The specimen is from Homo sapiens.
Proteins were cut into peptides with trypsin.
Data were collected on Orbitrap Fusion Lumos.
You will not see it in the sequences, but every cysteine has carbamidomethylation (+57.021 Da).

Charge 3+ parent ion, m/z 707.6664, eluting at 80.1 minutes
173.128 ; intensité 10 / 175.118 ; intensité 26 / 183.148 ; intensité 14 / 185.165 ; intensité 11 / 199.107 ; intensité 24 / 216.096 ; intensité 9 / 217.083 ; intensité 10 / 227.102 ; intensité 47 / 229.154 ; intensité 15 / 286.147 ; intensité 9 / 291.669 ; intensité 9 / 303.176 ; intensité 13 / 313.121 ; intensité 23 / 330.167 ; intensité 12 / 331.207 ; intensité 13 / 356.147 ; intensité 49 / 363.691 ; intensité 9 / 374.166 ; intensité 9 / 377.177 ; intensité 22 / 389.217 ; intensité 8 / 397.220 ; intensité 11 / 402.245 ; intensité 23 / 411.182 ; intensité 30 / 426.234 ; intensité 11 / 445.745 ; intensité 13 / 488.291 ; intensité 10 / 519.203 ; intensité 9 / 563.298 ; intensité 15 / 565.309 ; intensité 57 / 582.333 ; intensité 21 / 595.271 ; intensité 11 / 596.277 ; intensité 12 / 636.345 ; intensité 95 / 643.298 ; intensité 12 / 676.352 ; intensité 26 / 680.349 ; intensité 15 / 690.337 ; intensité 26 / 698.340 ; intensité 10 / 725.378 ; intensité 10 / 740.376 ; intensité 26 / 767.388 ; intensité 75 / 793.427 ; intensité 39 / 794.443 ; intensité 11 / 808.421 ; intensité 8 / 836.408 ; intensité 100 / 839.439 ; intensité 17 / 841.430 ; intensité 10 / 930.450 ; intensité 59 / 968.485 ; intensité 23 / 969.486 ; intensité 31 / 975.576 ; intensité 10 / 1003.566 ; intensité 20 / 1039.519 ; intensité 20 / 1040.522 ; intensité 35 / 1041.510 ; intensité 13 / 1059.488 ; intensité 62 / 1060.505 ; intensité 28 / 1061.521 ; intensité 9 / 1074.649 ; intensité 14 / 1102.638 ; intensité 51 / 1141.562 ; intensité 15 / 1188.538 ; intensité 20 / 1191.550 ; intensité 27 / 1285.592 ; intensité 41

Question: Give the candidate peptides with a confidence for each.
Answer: {"LCHPSLQPEEYMAYVQR": "99%"}

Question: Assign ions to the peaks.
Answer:
175.118  y1
303.176  y2
402.245  y3
565.309  y4
636.345  y5
767.388  y6
930.450  y7
1059.488  y8
1188.538  y9
1285.592  y10
643.298  y10^2
411.182  b3
595.271  b5
836.408  b7
1191.550  b10
596.277  b10^2
286.147  y2-NH3
690.337  b6-H2O
199.107  int. PE-CO
227.102  int. PE
356.147  int. PEE
426.234  int. PSLQ

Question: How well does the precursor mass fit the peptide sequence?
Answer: The error is -2.1 ppm, given a calculated m/z of 707.6679.

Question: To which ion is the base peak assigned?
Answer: Peak m/z 836.408 -> b7: the first 7 residues (LCHPSLQ), charge 1+.